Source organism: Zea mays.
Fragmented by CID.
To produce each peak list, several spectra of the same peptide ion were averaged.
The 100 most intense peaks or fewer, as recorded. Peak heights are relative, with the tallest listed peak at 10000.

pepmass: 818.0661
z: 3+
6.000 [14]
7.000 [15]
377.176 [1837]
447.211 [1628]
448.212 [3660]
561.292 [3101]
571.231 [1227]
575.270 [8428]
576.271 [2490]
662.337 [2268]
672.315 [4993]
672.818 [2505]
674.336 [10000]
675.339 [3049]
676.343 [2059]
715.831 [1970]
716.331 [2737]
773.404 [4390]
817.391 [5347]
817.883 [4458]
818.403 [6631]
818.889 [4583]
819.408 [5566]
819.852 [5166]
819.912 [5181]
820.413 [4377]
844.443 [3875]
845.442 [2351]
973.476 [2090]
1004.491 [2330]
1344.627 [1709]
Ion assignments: 447.21 (y4+), 575.27 (y6+), 674.34 (y7+), 773.40 (y8+), 844.44 (y9+), 973.48 (y10+), 672.32 (y14++), 715.83 (y15++), 377.18 (b3+), 448.21 (b4+), 561.29 (b5+), 662.34 (b6+), 1004.49 (b10-H2O+), 571.23 (internal PDGTEA), 576.27 (y6+ isotope), 672.82 (y14++ isotope), 675.34 (y7+ isotope), 676.34 (y7+ 2nd isotope), 716.33 (y15++ isotope), 845.44 (y9+ isotope)
Sequences that fit:
#1 VNYAITSSSVSPDGTEAVVGAQDGK - very strong
Modifications: none
Elemental formula: C103H166N28O41
Monoisotopic mass: 2451.1765 Da
Cleavages seen: 12 of 24
Stretches of unproven order: V1-Y3, S7-V10, P12-T15, G20-A21, Q22-K25